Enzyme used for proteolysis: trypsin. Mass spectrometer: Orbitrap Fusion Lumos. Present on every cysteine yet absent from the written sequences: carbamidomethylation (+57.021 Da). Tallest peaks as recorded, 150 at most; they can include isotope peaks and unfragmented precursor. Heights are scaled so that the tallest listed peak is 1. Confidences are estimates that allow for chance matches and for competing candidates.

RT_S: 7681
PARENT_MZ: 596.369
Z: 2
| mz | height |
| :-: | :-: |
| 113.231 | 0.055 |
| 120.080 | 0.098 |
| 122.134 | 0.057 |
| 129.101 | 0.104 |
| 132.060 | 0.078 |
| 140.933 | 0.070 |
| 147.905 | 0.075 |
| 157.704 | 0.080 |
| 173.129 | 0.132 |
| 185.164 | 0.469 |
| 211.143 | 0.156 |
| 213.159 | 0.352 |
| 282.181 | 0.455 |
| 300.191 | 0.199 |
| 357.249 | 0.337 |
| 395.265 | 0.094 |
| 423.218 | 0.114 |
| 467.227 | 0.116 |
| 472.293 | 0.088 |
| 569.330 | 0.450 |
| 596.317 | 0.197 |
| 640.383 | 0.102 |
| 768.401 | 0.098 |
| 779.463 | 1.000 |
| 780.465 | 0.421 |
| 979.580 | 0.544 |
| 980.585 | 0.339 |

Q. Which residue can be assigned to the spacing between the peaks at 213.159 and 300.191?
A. The interval measures 87.032 and matches serine (S), residue mass 87.032.

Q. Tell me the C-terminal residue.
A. Lysine [K].

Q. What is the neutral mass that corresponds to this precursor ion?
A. (m/z − 1.00728) × 2 = 1190.723 Da.

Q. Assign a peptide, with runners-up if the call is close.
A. VLSLPLPDPLK (near certain, 99%)

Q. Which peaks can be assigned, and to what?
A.
* 129.101 = y1-H2O
* 185.164 = a2
* 211.143 = int LP
* 213.159 = b2
* 282.181 = b3-H2O
* 300.191 = b3
* 357.249 = y3
* 395.265 = b4-H2O
* 569.330 = y5
* 779.463 = y7
* 780.465 = y7 isotope
* 979.580 = y9
* 980.585 = y9 isotope

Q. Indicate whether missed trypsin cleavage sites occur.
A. No missed sites.

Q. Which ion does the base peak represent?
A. m/z 779.463 is due to y7, that is, the last 7 residues (PLPDPLK), charge 1+.